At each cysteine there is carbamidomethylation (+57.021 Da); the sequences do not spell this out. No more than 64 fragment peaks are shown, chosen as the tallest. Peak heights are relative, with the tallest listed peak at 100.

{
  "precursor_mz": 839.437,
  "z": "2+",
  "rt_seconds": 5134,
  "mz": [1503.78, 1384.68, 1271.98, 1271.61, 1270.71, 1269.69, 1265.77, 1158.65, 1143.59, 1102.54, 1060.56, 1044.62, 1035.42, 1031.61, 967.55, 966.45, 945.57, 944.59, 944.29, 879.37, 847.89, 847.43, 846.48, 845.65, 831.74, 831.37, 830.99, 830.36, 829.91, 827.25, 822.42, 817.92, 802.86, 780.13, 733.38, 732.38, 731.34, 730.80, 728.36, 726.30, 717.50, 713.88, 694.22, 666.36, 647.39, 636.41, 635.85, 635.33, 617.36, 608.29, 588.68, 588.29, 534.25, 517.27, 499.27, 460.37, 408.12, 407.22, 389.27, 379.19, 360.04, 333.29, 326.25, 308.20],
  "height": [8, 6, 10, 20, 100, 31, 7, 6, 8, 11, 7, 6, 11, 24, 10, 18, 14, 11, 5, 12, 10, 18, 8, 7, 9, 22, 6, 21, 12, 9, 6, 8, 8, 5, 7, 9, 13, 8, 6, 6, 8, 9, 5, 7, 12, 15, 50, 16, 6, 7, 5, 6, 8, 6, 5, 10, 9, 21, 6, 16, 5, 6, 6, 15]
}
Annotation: 389.27 [y3], 517.27 [y4], 588.29 [y5], 831.37 [y7], 944.59 [y8], 1031.61 [y9], 1102.54 [y10], 1265.77 [y11], 726.30 [y13++], 647.39 [b6], 847.43 [b8], 1503.78 [b14], 499.27 [y4-H2O], 1143.59 [b11-H2O], 1384.68 [b13-H2O], 830.36 [precursor-H2O++]
Sequence: ILADYASLNEAQLTR 99%
Chemical formula: C73H120N20O25; Intensity explained: 23%; Bonds covered: 10 of 14; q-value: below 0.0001; Protein match: SecA DEAD-like N-terminal domain-containing protein (AB1Y20_019155, A0AB34JQW5); Residues: 328-342; Measured neutral mass: 1676.859 Da

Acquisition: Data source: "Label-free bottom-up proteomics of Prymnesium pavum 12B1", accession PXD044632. Taxonomy: Prymnesium parvum. Experimental condition: strain: 12B1; material: lyophilized cell pellet; extract: tryptic peptides (urea/SDS lysate). enzyme=trypsin. The instrument was Orbitrap Fusion, and the fragmentation method was CID. MS2 resolution: low (0.5 m/z tolerance).